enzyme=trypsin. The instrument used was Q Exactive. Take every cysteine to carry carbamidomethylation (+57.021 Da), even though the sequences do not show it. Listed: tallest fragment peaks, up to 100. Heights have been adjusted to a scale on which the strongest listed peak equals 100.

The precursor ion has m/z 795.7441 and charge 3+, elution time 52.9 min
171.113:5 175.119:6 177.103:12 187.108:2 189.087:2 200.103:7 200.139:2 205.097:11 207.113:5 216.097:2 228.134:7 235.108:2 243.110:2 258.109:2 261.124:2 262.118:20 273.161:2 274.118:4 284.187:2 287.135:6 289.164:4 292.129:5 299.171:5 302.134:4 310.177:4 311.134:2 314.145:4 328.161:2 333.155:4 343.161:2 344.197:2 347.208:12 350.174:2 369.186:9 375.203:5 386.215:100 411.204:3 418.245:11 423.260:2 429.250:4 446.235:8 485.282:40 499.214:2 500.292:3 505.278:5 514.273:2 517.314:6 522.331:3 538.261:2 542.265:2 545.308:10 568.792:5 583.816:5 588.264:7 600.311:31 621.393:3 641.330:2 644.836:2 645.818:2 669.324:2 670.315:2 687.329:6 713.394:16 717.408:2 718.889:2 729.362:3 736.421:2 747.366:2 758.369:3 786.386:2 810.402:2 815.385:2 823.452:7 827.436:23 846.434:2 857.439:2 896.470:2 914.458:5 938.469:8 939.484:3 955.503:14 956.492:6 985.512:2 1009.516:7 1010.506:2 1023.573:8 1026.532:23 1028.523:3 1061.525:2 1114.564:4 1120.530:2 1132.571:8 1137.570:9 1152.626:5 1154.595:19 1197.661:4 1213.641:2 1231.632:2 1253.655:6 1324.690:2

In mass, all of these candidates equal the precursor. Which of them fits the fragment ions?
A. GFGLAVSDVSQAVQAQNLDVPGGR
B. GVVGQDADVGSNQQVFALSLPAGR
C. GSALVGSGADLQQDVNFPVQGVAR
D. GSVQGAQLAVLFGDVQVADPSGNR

GFGLAVSDVSQAVQAQNLDVPGGR, choice A.

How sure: secure
Matched peaks: 171.113 is internal GL; 175.119 is y1; 177.103 is a2; 187.108 is internal VS; 200.103 is internal QA; 200.139 is internal VQ-28; 205.097 is b2; 216.097 is internal SQ; 228.134 is internal VQ; 243.110 is internal QN; 262.118 is b3; 287.135 is internal SQA; 289.164 is y3; 299.171 is internal QAV; 302.134 is internal VSD; 314.145 is internal AQN; 328.161 is internal QAQ; 343.161 is internal NLD; 347.208 is a4; 369.186 is y4-17; 375.203 is b4; 386.215 is y4; 418.245 is a5; 446.235 is b5; 485.282 is y5; 517.314 is a6; 545.308 is b6; 568.792 is y11-18^2+; 600.311 is y6; 713.394 is y7; 729.362 is b8-18; 747.366 is b8; 827.436 is y8; 846.434 is b9; 938.469 is y9-17; 955.503 is y9; 1009.516 is y10-17; 1026.532 is y10; 1061.525 is b11; 1132.571 is b12; 1137.570 is y11-17; 1154.595 is y11; 1231.632 is b13; 1253.655 is y12; 1324.690 is y13